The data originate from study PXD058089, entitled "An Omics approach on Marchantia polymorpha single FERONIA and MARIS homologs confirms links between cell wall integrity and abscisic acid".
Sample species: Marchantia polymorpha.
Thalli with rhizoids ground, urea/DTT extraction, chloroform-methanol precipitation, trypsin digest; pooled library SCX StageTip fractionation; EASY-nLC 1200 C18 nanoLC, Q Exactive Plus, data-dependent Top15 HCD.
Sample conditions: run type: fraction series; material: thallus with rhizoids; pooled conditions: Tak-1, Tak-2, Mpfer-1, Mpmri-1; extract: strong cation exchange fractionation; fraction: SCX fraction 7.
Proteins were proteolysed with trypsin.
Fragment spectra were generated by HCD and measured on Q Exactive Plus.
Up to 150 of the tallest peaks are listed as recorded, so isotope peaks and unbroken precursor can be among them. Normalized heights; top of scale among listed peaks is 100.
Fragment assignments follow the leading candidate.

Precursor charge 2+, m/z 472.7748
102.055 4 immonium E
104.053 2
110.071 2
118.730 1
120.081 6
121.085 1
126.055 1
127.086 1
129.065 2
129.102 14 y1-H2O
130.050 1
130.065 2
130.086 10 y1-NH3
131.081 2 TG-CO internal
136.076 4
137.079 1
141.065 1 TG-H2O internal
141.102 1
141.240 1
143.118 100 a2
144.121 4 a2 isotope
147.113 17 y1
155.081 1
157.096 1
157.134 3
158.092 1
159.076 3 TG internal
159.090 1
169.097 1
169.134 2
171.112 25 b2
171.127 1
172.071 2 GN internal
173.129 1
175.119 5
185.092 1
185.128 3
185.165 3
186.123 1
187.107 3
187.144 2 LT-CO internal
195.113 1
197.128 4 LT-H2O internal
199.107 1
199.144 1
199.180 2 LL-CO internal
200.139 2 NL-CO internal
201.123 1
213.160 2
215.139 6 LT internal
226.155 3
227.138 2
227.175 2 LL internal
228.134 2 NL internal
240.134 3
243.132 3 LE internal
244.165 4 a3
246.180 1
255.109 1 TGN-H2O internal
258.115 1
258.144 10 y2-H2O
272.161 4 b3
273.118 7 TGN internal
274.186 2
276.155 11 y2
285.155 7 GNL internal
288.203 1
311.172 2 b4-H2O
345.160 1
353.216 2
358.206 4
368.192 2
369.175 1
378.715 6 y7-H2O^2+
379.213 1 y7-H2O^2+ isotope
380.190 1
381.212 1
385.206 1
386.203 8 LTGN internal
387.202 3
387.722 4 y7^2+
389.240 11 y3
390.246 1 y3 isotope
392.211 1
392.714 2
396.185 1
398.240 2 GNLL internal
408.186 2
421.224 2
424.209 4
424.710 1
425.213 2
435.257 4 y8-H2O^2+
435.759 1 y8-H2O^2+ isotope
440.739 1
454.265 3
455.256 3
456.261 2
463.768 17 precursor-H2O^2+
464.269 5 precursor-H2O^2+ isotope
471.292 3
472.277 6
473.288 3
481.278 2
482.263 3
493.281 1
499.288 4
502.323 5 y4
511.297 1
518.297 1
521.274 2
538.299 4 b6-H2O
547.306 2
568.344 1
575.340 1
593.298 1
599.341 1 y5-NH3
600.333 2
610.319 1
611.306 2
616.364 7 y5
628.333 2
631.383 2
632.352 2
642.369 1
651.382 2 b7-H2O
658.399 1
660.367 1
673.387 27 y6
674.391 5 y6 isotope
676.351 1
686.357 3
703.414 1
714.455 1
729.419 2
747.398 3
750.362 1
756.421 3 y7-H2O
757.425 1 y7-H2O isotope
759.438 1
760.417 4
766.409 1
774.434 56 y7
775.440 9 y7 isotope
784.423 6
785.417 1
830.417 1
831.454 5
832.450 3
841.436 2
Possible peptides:
- GLTGNLLEK (0.99)
Modifications: none; Theoretical neutral mass: 943.5338 Da; Precursor error: +1.3 ppm; Intensity explained: 69%; Protein: Serine hydroxymethyltransferase (AXG93_1962s1250, A0A176WDF2); Taxon: Marchantia polymorpha; Order not shown by the fragments: G1-L2